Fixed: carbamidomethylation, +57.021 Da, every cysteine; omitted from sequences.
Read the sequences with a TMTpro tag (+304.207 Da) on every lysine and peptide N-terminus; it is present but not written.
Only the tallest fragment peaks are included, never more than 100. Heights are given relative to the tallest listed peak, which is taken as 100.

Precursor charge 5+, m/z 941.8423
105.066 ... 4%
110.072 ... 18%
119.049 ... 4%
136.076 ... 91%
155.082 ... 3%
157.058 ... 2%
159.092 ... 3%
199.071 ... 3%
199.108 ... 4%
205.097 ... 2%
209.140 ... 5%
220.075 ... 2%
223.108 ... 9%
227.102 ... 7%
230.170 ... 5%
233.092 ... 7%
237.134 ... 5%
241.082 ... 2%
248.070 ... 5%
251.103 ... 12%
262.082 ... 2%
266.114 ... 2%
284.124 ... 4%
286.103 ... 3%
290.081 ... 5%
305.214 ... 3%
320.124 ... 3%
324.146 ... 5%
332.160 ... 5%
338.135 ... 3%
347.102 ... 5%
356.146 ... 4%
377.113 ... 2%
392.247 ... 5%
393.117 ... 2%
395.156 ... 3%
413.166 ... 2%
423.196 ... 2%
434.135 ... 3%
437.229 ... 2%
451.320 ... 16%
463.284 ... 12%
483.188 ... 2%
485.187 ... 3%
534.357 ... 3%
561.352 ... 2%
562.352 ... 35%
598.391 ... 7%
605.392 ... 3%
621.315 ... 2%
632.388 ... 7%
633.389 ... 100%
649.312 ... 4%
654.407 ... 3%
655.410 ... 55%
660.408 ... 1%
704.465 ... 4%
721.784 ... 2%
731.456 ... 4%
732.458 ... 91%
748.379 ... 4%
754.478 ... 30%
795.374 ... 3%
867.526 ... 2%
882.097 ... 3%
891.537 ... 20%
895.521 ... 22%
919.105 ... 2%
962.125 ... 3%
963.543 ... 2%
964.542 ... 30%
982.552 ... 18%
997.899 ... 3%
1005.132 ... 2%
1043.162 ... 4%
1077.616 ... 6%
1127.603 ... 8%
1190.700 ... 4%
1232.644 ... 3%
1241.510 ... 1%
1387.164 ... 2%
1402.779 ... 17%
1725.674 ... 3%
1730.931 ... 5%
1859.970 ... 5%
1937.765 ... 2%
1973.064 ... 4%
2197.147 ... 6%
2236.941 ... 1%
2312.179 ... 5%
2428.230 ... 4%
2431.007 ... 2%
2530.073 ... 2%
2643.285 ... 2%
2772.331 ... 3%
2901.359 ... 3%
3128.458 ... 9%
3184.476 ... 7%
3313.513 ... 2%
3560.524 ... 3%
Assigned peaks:
110.07 → Imm-H
136.08 → Imm-Y
155.08 → internal GP
159.09 → Imm-W
199.11 → internal PE-CO
205.10 → internal GF
209.14 → internal HV-CO
220.08 → internal SC-CO
223.11 → internal YS-CO
227.10 → internal PE
233.09 → internal YS-H2O
237.13 → internal HV
248.07 → internal SC
251.10 → internal YS
266.11 → internal EGP-H2O
284.12 → internal EGP
290.08 → internal CE
305.21 → tag ion
320.12 → internal SYS-H2O
324.15 → internal WH
338.14 → internal SYS
347.10 → internal CEG
356.15 → internal PEE
377.11 → internal SCE
392.25 → b1
413.17 → internal EGPE
434.14 → internal SCEG
437.23 → internal IWH
451.32 → y1
463.28 → b2
485.19 → internal PEEE
534.36 → a3
562.35 → b3
598.39 → y2
605.39 → a4
633.39 → b4
649.31 → internal PDIWH
655.41 → y3
704.47 → a5
732.46 → b5
748.38 → internal PDIWHV
754.48 → y4
867.53 → a6
891.54 → y5
895.52 → b6
964.54 → b7-H2O
982.55 → b7
1043.16 → y24^3
1077.62 → y6
1127.60 → b8-H2O
1190.70 → y7
1232.64 → b9
1402.78 → y9
1730.93 → y12
1859.97 → y13
1973.06 → y14
2197.15 → y16
2312.18 → y17
2643.29 → y20
2772.33 → y21
2901.36 → y22
3184.48 → y25
3313.51 → y26
Putative IDs:
* SAVAVYSYSCEGPEEESEDDSHLEGRDPDIWHVGFK [0.99]
Modified residues: only the fixed ones
Chemical formula: C193[13C]14H304N48[15N]4O71S
Mass error: -2.1 ppm
Share of listed intensity explained: 88%
Bonds covered: 27 of 35
From protein: Alpha-ketoglutarate-dependent dioxygenase FTO (FTO, Q9C0B1)
Precursor neutral mass: 4704.175 Da
Residues the ladder does not order: Y8-S9, P13-E14, S17-D19, S21-H22, G25-D27, P28-D29

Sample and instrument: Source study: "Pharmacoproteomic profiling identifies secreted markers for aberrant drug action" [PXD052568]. Taxon: Homo sapiens. Sample details: strain: HepaRG. Enzymatic digestion was performed using trypsin.